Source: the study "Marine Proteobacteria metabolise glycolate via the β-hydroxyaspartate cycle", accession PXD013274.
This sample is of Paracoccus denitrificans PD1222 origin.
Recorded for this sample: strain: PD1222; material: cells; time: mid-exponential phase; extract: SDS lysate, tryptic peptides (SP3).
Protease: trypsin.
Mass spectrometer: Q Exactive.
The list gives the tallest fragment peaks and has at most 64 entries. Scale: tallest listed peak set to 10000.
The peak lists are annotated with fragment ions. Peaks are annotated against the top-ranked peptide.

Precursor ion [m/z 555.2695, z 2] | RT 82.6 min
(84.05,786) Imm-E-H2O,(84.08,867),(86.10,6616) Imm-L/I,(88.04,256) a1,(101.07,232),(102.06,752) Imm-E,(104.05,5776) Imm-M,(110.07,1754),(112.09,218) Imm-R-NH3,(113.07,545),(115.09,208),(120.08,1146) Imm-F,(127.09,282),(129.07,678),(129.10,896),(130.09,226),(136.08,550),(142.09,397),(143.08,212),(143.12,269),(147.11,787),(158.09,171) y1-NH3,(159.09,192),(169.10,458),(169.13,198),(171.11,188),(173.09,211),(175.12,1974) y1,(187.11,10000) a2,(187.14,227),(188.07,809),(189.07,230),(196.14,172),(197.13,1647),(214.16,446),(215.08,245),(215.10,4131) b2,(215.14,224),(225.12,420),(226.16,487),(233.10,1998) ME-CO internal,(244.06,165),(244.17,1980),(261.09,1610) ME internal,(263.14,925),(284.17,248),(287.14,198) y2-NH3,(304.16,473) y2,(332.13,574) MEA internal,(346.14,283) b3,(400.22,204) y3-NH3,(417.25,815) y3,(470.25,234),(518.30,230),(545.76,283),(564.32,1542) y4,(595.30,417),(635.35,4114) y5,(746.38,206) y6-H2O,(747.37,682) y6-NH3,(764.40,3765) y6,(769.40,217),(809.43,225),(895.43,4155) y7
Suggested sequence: DVMEAFLER
Match confidence: confident
PTMs: none | Formula: C48H76N12O16S | Precursor mass error: +1.9 ppm | Protein: PD-(D/E)XK motif protein (Pden_2089, A1B3T7) | Location: 123-131